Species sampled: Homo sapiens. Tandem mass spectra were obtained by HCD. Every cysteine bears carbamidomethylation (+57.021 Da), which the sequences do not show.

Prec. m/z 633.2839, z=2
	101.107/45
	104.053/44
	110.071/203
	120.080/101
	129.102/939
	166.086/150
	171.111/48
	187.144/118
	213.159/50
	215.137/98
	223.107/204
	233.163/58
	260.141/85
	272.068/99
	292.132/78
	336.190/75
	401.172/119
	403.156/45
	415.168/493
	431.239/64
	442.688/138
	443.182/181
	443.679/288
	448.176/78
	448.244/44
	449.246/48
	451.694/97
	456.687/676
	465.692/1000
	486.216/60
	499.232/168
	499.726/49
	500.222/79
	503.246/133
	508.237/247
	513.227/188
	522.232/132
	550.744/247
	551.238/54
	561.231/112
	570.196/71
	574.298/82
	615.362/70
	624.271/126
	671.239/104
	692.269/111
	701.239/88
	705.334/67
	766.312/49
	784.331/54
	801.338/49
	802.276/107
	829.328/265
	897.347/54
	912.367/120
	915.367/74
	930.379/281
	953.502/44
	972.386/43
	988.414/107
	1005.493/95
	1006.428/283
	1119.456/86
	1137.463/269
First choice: KMGEDMHTIGF, probability 0.99
PTMs: none | Molecular formula: C54H84N14O17S2 | Precursor mass error: -3.8 ppm | Bonds covered: 8 of 10 | Protein's organism: Homo sapiens | Stretches of unproven order: G3-D5
Annotation:
101.107,a1
104.053,imm. M
110.071,imm. H
120.080,imm. F
166.086,y1
171.111,int IG
187.144,int TI-CO
215.137,int TI
223.107,y2
260.141,b2
336.190,y3
415.168,b7++
456.687,b8-H2O++
465.692,b8++
513.227,b9-H2O++
522.232,b9++
550.744,b10++
561.231,b5
574.298,y5
692.269,b6
705.334,y6
801.338,a7
829.328,b7
912.367,b8-H2O
930.379,b8
988.414,y9-H2O
1006.428,y9
1119.456,y10-H2O
1137.463,y10